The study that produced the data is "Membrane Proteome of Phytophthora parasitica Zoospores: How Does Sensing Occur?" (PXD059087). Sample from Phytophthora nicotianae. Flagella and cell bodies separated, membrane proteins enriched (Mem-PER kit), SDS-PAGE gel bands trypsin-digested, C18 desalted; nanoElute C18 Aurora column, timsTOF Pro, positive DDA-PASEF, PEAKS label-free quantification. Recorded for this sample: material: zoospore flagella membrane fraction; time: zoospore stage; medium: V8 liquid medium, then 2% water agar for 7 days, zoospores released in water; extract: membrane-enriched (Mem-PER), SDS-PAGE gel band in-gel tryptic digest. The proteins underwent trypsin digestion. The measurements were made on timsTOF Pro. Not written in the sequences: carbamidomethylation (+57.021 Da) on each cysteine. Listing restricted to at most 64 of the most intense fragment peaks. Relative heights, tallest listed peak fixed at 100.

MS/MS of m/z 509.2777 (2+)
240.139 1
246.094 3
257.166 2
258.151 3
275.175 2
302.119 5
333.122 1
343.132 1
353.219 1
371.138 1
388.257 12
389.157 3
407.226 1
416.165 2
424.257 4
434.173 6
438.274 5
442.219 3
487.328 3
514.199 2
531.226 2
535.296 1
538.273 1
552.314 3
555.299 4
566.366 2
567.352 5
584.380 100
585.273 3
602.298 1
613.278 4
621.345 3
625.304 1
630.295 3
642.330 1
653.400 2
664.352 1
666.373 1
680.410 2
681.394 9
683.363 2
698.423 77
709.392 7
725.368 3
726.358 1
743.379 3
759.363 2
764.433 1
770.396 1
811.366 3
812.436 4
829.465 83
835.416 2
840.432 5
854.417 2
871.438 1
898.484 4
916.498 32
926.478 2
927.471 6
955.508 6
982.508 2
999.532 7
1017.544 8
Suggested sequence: TSMNPVLQK
Est. probability: 0.99
Not ruled out: none found
PTMs: none
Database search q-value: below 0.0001
Taxon: Phytophthora nicotianae
Neutral mass: 1016.541 Da
Annotated peaks:
240.139 1 none
246.094 3 int. MN
257.166 2 none
258.151 3 none
275.175 2 y2
302.119 5 b3-H2O
333.122 1 int. SMN
343.132 1 none
353.219 1 none
371.138 1 none
388.257 12 y3
389.157 3 none
407.226 1 none
416.165 2 b4-H2O
424.257 4 int. NPVL
434.173 6 b4
438.274 5 int. PVLQ
442.219 3 none
487.328 3 y4
514.199 2 b5-NH3
531.226 2 b5
535.296 1 none
538.273 1 none
552.314 3 none
555.299 4 none
566.366 2 none
567.352 5 y5-NH3
584.380 100 y5
585.273 3 none
602.298 1 a6
613.278 4 none
621.345 3 none
625.304 1 none
630.295 3 b6
642.330 1 none
653.400 2 none
664.352 1 none
666.373 1 none
680.410 2 none
681.394 9 y6-NH3
683.363 2 none
698.423 77 y6
709.392 7 none
725.368 3 b7-H2O
726.358 1 b7-NH3
743.379 3 b7
759.363 2 none
764.433 1 none
770.396 1 none
811.366 3 none
812.436 4 y7-NH3
829.465 83 y7
835.416 2 none
840.432 5 none
854.417 2 b8-NH3
871.438 1 b8
898.484 4 y8-H2O
916.498 32 y8
926.478 2 none
927.471 6 none
955.508 6 none
982.508 2 none
999.532 7 none
1017.544 8 precursor